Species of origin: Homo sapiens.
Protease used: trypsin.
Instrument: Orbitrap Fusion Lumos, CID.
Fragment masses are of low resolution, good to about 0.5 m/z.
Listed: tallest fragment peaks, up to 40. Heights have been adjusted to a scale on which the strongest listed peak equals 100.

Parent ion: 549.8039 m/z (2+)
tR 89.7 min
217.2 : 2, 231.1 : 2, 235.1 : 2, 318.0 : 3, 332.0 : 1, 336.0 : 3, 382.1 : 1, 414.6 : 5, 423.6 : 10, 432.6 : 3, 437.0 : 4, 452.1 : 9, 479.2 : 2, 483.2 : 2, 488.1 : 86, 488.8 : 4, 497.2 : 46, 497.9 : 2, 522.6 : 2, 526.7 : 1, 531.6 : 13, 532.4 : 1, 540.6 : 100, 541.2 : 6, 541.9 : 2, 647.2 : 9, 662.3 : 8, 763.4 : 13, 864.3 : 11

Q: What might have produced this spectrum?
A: (+304.21)-FPLTTES [strong, 95%]

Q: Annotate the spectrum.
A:
235.1 → y2+
318.0 → y3-H2O+
336.0 → y3+
437.0 → y4+
452.1 → b1+
540.6 → precursor-H2O++
647.2 → y6+
662.3 → b3+
763.4 → b4+
864.3 → b5+